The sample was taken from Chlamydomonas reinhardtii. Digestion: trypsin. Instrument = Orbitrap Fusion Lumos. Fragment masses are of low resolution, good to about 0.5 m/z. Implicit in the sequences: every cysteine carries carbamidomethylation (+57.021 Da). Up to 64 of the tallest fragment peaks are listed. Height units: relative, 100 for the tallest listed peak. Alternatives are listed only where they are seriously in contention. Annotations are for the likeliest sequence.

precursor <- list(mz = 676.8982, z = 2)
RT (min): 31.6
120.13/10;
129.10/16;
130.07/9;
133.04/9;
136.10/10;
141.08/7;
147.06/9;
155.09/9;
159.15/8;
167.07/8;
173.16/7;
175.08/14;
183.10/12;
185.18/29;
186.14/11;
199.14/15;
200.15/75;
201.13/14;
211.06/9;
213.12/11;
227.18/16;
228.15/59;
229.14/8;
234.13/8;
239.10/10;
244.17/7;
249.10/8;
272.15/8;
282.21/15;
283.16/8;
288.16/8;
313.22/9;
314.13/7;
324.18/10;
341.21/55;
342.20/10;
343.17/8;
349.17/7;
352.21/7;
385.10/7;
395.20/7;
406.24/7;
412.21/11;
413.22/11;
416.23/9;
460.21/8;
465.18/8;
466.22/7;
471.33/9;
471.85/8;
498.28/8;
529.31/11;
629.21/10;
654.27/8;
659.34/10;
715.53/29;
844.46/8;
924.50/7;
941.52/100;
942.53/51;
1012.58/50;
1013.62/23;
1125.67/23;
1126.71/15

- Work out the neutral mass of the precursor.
  Neutral mass: 1351.782 Da; formula: (m/z − 1.00728) × 2.

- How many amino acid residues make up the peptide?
  The peptide is 12 residues long.

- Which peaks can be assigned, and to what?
  175.08 is y1 +R, 288.16 is y2 +L, 416.23 is y3 +Q, 529.31 is y4 +L, 715.53 is y6 +SV, 844.46 is y7 +E, 941.52 is y8 +P, 471.33 is y8++, 1012.58 is y9 +A, 1125.67 is y10 +L, 228.15 is b2 +NL, 341.21 is b3 +L, 412.21 is b4 +A, 349.17 is y6-H2O++, 924.50 is y8-NH3, 211.06 is b2-NH3, 324.18 is b3-NH3, 395.20 is b4-NH3, 200.15 is a2, 313.22 is a3, 942.53 is y8 isotope, 1013.62 is y9 isotope, 1126.71 is y10 isotope

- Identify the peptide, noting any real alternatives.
  1. NLLAPESVLQLR (99%)